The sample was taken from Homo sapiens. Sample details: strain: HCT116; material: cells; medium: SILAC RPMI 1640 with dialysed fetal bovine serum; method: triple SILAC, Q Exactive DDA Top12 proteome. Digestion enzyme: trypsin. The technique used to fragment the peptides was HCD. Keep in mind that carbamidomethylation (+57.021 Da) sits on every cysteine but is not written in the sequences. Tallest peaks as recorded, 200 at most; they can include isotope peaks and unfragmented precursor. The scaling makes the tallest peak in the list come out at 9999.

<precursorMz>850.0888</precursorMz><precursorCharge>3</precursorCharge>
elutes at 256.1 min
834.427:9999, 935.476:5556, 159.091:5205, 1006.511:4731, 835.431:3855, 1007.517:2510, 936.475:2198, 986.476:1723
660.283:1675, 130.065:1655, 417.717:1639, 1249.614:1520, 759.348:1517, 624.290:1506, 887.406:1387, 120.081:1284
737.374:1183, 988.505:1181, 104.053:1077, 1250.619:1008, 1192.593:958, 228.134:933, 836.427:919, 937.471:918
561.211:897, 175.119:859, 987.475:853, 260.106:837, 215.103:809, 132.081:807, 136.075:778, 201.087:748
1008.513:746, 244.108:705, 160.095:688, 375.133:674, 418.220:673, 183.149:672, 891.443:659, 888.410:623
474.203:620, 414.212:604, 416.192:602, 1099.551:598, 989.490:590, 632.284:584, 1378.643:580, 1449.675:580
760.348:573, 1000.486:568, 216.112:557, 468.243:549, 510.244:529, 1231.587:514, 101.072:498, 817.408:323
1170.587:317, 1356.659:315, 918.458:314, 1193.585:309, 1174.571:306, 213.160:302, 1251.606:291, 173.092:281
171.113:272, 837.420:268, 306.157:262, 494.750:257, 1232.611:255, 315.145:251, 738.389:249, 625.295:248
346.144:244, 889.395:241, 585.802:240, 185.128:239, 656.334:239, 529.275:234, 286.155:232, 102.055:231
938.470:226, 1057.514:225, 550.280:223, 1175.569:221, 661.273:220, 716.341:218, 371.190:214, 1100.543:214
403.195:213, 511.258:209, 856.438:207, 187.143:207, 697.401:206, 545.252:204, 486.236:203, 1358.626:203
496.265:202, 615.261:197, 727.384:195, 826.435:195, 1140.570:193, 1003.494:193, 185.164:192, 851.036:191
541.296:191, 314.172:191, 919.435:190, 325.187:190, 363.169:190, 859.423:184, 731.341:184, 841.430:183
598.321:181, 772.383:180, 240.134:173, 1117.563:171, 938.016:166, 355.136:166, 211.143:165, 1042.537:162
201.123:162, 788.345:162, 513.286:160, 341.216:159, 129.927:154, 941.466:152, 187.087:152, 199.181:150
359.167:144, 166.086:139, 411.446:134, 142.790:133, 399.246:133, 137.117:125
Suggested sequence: VDMQWVQVLAEGWATPLNGFMR (near certain)
PTMs: none | Bonds covered: 19 of 21 | Protein match: Bifunctional 3'-phosphoadenosine 5'-phosphosulfate synthase 1 (PAPSS1, O43252) | Species: Homo sapiens | Observed mass: 2547.245 Da | Stretches of unproven order: V1-D2, G19-F20
Interpreted peaks: 834.427 = y7+, 935.476 = y8+, 159.091 = imm W, 1006.511 = y9+, 835.431 = y7+ iso1, 1007.517 = y9+ iso1, 936.475 = y8+ iso1, 986.476 = b8+, 660.283 = b5+, 417.717 = y7++, 1249.614 = y11+, 759.348 = b6+, 624.290 = y5+, 887.406 = b7+, 120.081 = imm F, 737.374 = y6+, 988.505 = y9-H2O+, 104.053 = imm M, 1250.619 = y11+ iso1, 1192.593 = y10+, 228.134 = internal VQ, 836.427 = y7+ iso2, 937.471 = y8+ iso2, 561.211 = internal DMQW, 175.119 = y1+, 987.475 = b8+ iso1, 260.106 = internal MQ, 215.103 = b2+, 201.087 = internal AE, 1008.513 = y9+ iso2, 244.108 = internal GW, 160.095 = imm W iso1, 375.133 = internal DMQ, 418.220 = y7++ iso1, 183.149 = internal PL-CO, 888.410 = b7+ iso1, 474.203 = b4+, 414.212 = internal QWV, 416.192 = internal GWAT, 1099.551 = b9+, 989.490 = y9-NH3+, 632.284 = a5+, 1378.643 = y12+, 1449.675 = y13+, 760.348 = b6+ iso1, 216.112 = internal GW-CO, 468.243 = y8++, 510.244 = y4+, 101.072 = imm Q, 817.408 = y7-NH3+, 1170.587 = b10+, 1356.659 = b12+, 918.458 = y8-NH3+, 1174.571 = y10-H2O+, 213.160 = internal VL, 173.092 = internal AT, 306.157 = y2+, 494.750 = y9-H2O++, 315.145 = internal QW, 625.295 = y5+ iso1, 346.144 = b3+, 185.128 = internal LA, 529.275 = internal PLNGF, 286.155 = internal WV, 102.055 = imm E, 938.470 = y8+ iso3, 1175.569 = y10-H2O+ iso1, 716.341 = y13-H2O++, 371.190 = internal LAEG, 545.252 = internal MQWV, 185.164 = internal VL-CO, 314.172 = internal LAE, 325.187 = internal PLN, 211.143 = internal PL, 341.216 = internal QVL